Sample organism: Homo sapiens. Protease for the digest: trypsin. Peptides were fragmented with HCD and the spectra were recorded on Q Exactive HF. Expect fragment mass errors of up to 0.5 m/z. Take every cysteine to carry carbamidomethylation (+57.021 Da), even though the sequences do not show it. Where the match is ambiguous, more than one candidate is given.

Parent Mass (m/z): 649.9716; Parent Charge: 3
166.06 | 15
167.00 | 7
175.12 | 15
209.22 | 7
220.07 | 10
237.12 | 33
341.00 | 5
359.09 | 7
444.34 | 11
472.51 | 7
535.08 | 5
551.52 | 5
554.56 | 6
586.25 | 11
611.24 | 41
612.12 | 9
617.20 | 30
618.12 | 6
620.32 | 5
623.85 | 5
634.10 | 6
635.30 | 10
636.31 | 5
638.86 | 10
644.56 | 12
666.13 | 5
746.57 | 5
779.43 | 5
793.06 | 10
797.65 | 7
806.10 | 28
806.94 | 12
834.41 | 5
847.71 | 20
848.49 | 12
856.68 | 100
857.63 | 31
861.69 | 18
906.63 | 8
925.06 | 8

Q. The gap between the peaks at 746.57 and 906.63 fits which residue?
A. The spacing of 160.06 matches cysteine (C) with carbamidomethylation, whose residue mass is 160.03.

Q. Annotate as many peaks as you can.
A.
175.12	y1 +R
746.57	y6
906.63	y7 +C
586.25	y9^2 +HQ
806.10	y13^2
856.68	y14^2 +T
925.06	y15^2 +H
617.20	y15^3
237.12	b2 +VH
611.24	y15-H2O^3
209.22	a2

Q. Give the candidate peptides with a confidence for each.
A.
1. VHTGERPHQCPECGKR	almost certain, 98%

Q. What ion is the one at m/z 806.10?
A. The peak at m/z 806.10 comes from y13^2, that is, the last 13 residues (GERPHQCPECGKR), charge 2+.

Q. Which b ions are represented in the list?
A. b2.